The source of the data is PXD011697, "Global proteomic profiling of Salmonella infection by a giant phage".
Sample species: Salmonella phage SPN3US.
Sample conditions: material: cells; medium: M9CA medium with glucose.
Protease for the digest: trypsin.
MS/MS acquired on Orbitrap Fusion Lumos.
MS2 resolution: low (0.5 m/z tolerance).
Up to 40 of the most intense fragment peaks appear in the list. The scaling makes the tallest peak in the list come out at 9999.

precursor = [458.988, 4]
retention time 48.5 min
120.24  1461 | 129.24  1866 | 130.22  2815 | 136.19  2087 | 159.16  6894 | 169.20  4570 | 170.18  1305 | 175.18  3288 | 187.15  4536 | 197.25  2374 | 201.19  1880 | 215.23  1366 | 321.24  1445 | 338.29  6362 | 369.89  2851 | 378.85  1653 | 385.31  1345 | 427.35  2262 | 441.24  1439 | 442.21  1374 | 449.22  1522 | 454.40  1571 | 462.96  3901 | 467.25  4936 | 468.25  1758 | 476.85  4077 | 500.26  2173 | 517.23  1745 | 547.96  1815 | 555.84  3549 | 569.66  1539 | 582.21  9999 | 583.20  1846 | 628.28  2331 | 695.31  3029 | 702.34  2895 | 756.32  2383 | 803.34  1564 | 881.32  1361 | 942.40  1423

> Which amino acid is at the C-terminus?
That is arginine (R).

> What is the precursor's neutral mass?
Computed: 1831.923 Da. Method: (m/z − 1.00728) × 4.

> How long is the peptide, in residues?
14 residues.

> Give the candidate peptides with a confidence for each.
LRDDKQPVWLDEYR
Estimated confidence: confident

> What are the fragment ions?
159.16  Imm-W
175.18  y1
321.24  y2-NH3
338.29  y2
378.85  b6^2
385.31  b3
427.35  b7^2
441.24  y6^2
449.22  y3-H2O
467.25  y3
468.25  y3 isotope
476.85  b8^2
500.26  b4
569.66  b9^2
582.21  y4
583.20  y4 isotope
628.28  b5
695.31  y5
756.32  b6
881.32  y6